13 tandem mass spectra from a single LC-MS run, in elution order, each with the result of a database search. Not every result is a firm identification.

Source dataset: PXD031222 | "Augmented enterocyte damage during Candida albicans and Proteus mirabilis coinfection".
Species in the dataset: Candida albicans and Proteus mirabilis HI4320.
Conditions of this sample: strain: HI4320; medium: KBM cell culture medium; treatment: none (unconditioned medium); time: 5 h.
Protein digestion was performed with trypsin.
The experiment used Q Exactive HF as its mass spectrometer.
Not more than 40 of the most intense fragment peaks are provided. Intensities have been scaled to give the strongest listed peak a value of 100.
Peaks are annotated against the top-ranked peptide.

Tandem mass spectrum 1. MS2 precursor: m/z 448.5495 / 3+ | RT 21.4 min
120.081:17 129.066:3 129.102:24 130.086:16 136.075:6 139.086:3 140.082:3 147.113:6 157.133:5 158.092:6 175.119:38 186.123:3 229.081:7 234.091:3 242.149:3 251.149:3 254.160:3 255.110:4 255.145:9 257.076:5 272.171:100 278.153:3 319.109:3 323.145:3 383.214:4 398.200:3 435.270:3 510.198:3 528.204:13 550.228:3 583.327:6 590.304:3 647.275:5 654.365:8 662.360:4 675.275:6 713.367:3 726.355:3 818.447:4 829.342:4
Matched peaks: 175.119 y1 +R, 272.171 y2 +P, 257.076 b2 +[Delta:H(2)C(2)]-DD, 528.204 b4 +DR, 675.275 b5 +F, 829.342 b7 +PG, 158.092 y1-NH3, 254.160 y2-H2O, 255.145 y2-NH3, 510.198 b4-H2O, 229.081 a2, 647.275 a5, 186.123 internal GK, 398.200 internal PGKD, 120.081 Imm-F
First choice: [Delta:H(2)C(2)]-DDDRFPGKDPR
Certainty: 85%
Alternatives: anything else 15%
Precursor error: +0.1 ppm
Cleavages seen: 6 of 10

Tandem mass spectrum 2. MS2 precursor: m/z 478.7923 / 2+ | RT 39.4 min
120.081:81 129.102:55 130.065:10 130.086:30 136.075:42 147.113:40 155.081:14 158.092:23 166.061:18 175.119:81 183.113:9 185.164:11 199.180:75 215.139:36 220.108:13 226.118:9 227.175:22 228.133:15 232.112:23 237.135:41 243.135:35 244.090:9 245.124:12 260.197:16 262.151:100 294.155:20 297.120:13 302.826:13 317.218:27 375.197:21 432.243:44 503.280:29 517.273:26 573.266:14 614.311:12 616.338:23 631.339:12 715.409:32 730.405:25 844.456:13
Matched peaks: 147.113 y1 +K, 260.197 y2 +I, 317.218 y3 +G, 432.243 y4 +N[Deamidated], 503.280 y5 +A, 631.339 y6 +Q, 730.405 y7 +V, 227.175 b2 +LI, 129.102 y1-H2O, 130.086 y1-NH3, 614.311 y6-NH3, 199.180 a2, 244.090 internal AN[Deamidated]G
First choice: LIVQAN[Deamidated]GIK
Certainty: 99%
Precursor error: -0.2 ppm
Cleavages seen: 7 of 8

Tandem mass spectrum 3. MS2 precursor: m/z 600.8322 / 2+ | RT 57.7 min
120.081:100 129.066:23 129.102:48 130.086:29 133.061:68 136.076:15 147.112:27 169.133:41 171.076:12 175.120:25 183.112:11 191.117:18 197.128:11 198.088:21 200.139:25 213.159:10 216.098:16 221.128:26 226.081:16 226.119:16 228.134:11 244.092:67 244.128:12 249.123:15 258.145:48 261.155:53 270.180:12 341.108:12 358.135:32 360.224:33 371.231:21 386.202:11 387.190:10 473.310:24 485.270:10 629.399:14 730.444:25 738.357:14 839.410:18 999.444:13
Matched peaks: 147.112 y1 +K, 261.155 y2 +N, 360.224 y3 +V, 473.310 y4 +I, 629.399 y6 +GV, 730.444 y7 +T, 244.092 b2 +N[Deamidated]Q, 358.135 b3 +N, 129.102 y1-H2O, 130.086 y1-NH3, 244.128 y2-NH3, 226.081 b2-H2O, 341.108 b3-NH3, 216.098 a2, 258.145 internal TGV, 270.180 internal GVI, 371.231 internal ITGV, 386.202 internal NITG
First choice: N[Deamidated]QNITGVIVNK
Certainty: 90%
Alternatives: NQ[Deamidated]NITGVIVNK 5%
The peaks do not settle the modification site.
Precursor error: -1.0 ppm
Cleavages seen: 8 of 10

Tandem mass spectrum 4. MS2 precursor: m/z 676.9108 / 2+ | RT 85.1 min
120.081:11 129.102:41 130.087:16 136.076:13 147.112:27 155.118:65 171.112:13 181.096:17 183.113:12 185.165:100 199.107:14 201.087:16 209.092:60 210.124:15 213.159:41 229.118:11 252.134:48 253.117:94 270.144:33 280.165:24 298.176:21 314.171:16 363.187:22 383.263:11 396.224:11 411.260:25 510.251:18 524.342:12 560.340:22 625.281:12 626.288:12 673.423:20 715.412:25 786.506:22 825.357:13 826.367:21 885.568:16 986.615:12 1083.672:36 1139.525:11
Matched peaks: 147.112 y1 +K, 560.340 y5, 673.423 y6 +L, 786.506 y7 +I, 885.568 y8 +V, 986.615 y9 +T, 1083.672 y10 +P, 270.144 b2 +[Delta:H(2)C(2)]-DK, 129.102 y1-H2O, 130.087 y1-NH3, 252.134 b2-H2O, 253.117 b2-NH3, 280.165 internal PTV-H2O, 298.176 internal PTV, 411.260 internal PTVI, 524.342 internal PTVIL
First choice: [Delta:H(2)C(2)]-DKPTVILAQTIK
Certainty: 70%
Alternatives: anything else 30%

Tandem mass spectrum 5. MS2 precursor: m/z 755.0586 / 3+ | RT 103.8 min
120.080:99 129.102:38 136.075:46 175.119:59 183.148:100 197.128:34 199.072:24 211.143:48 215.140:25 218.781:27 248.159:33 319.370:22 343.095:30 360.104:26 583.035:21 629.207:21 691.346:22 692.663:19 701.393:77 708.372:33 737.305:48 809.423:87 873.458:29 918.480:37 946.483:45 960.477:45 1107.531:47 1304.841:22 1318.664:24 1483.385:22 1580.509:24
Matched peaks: 175.119 y1 +R, 701.393 y6, 873.458 y8 +GN[Deamidated], 960.477 y9 +S, 1107.531 y10 +F, 708.372 b6, 809.423 b7 +T, 946.483 b8 +H, 120.080 b2-NH3^2, 691.346 b6-NH3, 183.148 internal PI-CO, 211.143 internal PI, 136.075 Imm-Y
First choice: RVFAYATHPIFSGN[Deamidated]AVENIR
Certainty: 90%
Precursor error: -0.3 ppm
Cleavages seen: 8 of 19

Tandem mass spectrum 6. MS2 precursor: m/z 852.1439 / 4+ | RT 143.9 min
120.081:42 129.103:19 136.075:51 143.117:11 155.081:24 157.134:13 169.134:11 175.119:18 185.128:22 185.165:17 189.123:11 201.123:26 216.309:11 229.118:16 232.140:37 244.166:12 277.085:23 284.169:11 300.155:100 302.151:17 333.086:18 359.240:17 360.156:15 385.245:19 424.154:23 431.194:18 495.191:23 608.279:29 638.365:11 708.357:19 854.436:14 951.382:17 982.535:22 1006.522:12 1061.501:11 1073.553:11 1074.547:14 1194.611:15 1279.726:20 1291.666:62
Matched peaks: 175.119 y1 +R, 359.240 y3 +IA, 1073.553 y10, 495.191 b4, 608.279 b5 +I, 1061.501 b9, 136.075 Imm-Y, 1074.547 y10 iso1
First choice: DQNHIPELNVYQC[Carbamidomethyl]GTYEMHSLAEAQDIAR selected as M+3
Certainty: 60%
Alternatives: anything else 40%

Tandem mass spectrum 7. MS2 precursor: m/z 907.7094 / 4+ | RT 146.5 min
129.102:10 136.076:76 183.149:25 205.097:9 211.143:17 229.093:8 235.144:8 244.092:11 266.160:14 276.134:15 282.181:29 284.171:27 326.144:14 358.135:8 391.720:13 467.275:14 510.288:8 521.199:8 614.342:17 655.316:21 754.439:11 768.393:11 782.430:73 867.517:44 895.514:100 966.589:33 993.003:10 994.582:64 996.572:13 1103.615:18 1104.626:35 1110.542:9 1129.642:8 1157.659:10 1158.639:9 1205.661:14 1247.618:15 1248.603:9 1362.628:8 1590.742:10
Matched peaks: 284.171 y2 +HK, 655.316 y5 +NQE, 768.393 y6 +I, 1110.542 y9 +NEV, 1247.618 y10 +H, 1362.628 y11 +D, 1590.742 y13 +DL, 993.003 y17^2, 467.275 b4, 614.342 b5 +F, 782.430 b7 +PA, 391.720 b7^2, 895.514 b8 +I, 994.582 b9 +V, 1157.659 b10 +Y, 129.102 y1-H2O, 266.160 y2-H2O, 754.439 a7, 867.517 a8, 966.589 a9, 183.149 internal PI-CO, 211.143 internal PI, 229.093 internal GGN, 244.092 internal NE, 282.181 internal PAI, 358.135 internal GGNE, 510.288 internal PIAID, 136.076 Imm-Y
First choice: [Delta:H(2)C(2)]-VANRFPAIVYGGNEEPIAIDLDHNEVINQEHK
Certainty: 40%
Alternatives: anything else 60%

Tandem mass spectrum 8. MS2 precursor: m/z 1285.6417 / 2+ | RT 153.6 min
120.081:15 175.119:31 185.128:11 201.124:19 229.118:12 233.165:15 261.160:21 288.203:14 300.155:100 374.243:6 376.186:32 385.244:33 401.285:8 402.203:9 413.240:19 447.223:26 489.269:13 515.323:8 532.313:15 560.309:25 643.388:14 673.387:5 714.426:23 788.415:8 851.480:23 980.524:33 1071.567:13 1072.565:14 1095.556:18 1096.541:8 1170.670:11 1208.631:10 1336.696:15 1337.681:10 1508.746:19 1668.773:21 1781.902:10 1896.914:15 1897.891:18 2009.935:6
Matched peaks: 175.119 y1 +R, 288.203 y2 +I, 401.285 y3 +L, 515.323 y4 +N, 643.388 y5 +Q, 714.426 y6 +A, 851.480 y7 +H, 980.524 y8 +E, 1095.556 y9 +D, 1208.631 y10 +I, 1336.696 y11 +Q, 1508.746 y13 +GD, 1668.773 y14 +C[Carbamidomethyl], 185.128 b2 +LA, 300.155 b3 +D, 413.240 b4 +I, 560.309 b5 +F, 673.387 b6 +I, 788.415 b7 +D, 385.244 a4, 532.313 a5, 201.124 internal DI-CO, 229.118 internal DI, 233.165 internal IF-CO, 261.160 internal IF, 374.243 internal IFI, 376.186 internal DIF, 447.223 internal ADIF, 489.269 internal DIFI, 120.081 Imm-F
First choice: LADIFIDLC[Carbamidomethyl]GDQIDEHAQNLIR selected as M+1
Certainty: 99%
Cleavages seen: 19 of 21

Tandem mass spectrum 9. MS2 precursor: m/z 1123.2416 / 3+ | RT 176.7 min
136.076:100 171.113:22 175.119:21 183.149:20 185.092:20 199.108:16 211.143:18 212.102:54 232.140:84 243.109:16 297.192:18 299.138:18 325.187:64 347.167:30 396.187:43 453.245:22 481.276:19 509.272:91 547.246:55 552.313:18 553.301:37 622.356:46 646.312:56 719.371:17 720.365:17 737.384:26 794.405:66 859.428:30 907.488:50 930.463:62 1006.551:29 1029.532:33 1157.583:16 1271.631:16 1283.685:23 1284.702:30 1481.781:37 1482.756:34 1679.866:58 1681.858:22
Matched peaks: 175.119 y1 +R, 232.140 y2 +G, 347.167 y3 +D, 547.246 y5 +AE, 646.312 y6 +V, 859.428 y8 +NV, 930.463 y9 +A, 1029.532 y10 +V, 1157.583 y11 +Q, 1271.631 y12 +N, 1481.781 y14 +PL, 1679.866 y16 +PT, 185.092 b2 +[Delta:H(2)C(2)]-AS, 396.187 b4 +PN, 509.272 b5 +L, 622.356 b6 +L, 737.384 b7 +D, 794.405 b8 +G, 907.488 b9 +I, 1006.551 b10 +V, 719.371 b7-H2O, 481.276 a5, 171.113 internal GI, 183.149 internal PL-CO, 199.108 internal PT, 211.143 internal PL, 212.102 internal PN, 243.109 internal NQ, 325.187 internal PNL, 453.245 internal PLNQ, 552.313 internal PLNQV, 553.301 internal PNLLD, 136.076 Imm-Y
First choice: [Delta:H(2)C(2)]-ASPNLLDGIVVEYYGAPTPLNQVANVVAEDGR
Certainty: 90%
Precursor error: -2.0 ppm
Cleavages seen: 20 of 31

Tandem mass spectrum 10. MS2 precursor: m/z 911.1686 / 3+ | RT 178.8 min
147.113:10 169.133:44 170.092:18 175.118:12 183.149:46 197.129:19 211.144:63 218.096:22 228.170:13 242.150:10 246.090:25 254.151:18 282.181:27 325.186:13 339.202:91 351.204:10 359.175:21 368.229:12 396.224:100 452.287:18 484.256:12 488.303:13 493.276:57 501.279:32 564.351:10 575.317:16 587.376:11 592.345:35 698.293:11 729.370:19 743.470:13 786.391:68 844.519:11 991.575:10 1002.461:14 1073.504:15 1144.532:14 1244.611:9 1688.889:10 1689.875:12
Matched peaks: 147.113 y1 +K, 488.303 y4 +DLI, 587.376 y5 +V, 743.470 y7 +GV, 844.519 y8 +T, 991.575 y9 +F, 211.144 b2 +[Delta:H(2)C(2)]-LA, 282.181 b3 +A, 396.224 b4 +N, 493.276 b5 +P, 592.345 b6 +V, 575.317 b6-NH3, 183.149 a2, 368.229 a4, 564.351 a6, 169.133 internal PV-CO, 197.129 internal PV, 242.150 internal LQ, 254.151 internal PVG, 325.186 internal PVGA, 339.202 internal PLQ, 452.287 internal PLQI
First choice: [Delta:H(2)C(2)]-LAANPVPLQIPVGAEEDFTGVVDLIK
Certainty: 40%
Alternatives: anything else 60%

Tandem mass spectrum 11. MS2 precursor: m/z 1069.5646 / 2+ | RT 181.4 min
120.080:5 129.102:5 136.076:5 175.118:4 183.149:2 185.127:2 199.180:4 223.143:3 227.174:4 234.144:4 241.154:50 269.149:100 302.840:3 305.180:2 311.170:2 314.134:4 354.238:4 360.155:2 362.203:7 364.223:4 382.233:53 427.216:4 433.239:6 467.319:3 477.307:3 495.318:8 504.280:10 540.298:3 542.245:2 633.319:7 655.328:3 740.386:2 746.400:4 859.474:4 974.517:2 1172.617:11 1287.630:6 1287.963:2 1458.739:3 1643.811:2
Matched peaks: 234.144 y2 +SK, 305.180 y3 +A, 362.203 y4 +G, 433.239 y5 +A, 504.280 y6 +A, 633.319 y7 +E, 746.400 y8 +L, 859.474 y9 +L, 974.517 y10 +D, 1172.617 y12 +PT, 1287.630 y13 +D, 1643.811 y17, 269.149 b2 +[Delta:H(2)C(2)]-EL, 382.233 b3 +L, 495.318 b4 +I, 129.102 y1-H2O, 364.223 b3-H2O, 477.307 b4-H2O, 241.154 a2, 354.238 a3, 467.319 a4, 185.127 internal IA, 199.180 internal LL-CO, 227.174 internal LL, 314.134 internal DPT, 427.216 internal IDPT, 540.298 internal PTDLL
First choice: [Delta:H(2)C(2)]-ELLIADGIDPTDLLEAAGASK
Certainty: 90%
Precursor error: -0.4 ppm
Cleavages seen: 14 of 20

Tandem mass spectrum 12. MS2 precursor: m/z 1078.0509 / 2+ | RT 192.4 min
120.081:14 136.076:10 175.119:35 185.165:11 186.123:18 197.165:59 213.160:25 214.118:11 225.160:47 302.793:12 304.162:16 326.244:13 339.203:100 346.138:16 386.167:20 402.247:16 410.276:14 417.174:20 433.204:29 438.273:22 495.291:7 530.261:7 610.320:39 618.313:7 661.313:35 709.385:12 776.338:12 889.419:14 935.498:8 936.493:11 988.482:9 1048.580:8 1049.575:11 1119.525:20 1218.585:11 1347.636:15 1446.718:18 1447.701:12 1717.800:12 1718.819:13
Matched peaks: 175.119 y1 +R, 304.162 y2 +E, 433.204 y3 +E, 661.313 y5 +ID, 776.338 y6 +D, 889.419 y7 +L, 988.482 y8 +V, 1119.525 y9 +M, 1218.585 y10 +V, 1347.636 y11 +E, 1446.718 y12 +V, 1717.800 y15 +GDV, 225.160 b2 +[Delta:H(2)C(2)]-VV, 339.203 b3 +N, 438.273 b4 +V, 495.291 b5 +G, 610.320 b6 +D, 709.385 b7 +V, 197.165 a2, 410.276 a4, 185.165 internal VL-CO, 186.123 internal VN-CO, 213.160 internal VL, 214.118 internal VN, 386.167 internal NVGD
First choice: [Delta:H(2)C(2)]-VVNVGDVVEVMVLDIDEER
Certainty: 90%
Precursor error: -0.3 ppm
Cleavages seen: 16 of 18

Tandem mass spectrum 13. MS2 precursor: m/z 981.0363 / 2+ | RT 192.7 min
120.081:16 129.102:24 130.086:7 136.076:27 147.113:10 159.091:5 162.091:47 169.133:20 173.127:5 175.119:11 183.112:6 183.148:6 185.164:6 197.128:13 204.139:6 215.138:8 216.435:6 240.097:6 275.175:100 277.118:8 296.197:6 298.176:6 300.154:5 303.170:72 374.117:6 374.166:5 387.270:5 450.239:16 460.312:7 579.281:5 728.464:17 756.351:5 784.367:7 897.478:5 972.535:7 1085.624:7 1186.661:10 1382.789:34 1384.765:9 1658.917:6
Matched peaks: 175.119 y1 +R, 387.270 y3 +IV, 728.464 y6 +VLE, 972.535 y8 +ED, 1085.624 y9 +L, 1186.661 y10 +T, 1382.789 y12 +PV, 1658.917 y14 +FE, 303.170 b2 +[Delta:H(2)C(2)]-LY, 450.239 b3 +F, 579.281 b4 +E, 275.175 a2, 169.133 internal PV-CO, 197.128 internal PV, 215.138 internal TL, 277.118 internal FE, 298.176 internal PVT, 120.081 Imm-F, 136.076 Imm-Y
First choice: [Delta:H(2)C(2)]-LYFEPVTLEDVLEIVR
Certainty: 85%
Alternatives: anything else 15%
Precursor error: +1.2 ppm
Cleavages seen: 9 of 15